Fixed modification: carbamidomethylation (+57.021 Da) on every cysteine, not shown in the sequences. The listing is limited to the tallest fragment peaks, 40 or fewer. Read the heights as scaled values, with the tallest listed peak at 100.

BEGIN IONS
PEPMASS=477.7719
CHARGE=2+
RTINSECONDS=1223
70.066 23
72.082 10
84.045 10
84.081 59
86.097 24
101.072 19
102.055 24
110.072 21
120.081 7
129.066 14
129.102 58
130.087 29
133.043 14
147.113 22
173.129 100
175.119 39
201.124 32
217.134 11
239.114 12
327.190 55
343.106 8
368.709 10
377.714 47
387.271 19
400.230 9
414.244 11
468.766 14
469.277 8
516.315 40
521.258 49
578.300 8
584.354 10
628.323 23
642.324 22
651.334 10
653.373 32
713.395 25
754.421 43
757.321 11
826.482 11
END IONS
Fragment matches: 173.13: a2 | 327.19: y5²⁺ | 377.71: y6²⁺ | 754.42: y6 | 516.32: y4 | 175.12: y1 | 201.12: b2 | 653.37: y5 | 102.06: E immonium | 86.10: L/I immonium | 110.07: H immonium | 387.27: y3 | 468.77: prec-H2O²⁺ | 239.11: internal TH | 368.71: y6-H2O²⁺ | 72.08: V immonium | 84.05: E-H2O immonium
Top candidate: SLTHELVR (confidence 0.99)
Elemental formula: C41H71N13O13
Calculated mass: 953.5294 Da
Precursor mass error: -0.2 ppm
Intensity explained: 54%
Species: Frankia alni
Measured neutral mass: 953.529 Da

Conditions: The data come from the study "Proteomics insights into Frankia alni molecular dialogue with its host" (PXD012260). Source organism: Frankia alni ACN14a. Experimental condition: strain: ACN14a. Digestion: trypsin. MS/MS acquired on Q Exactive.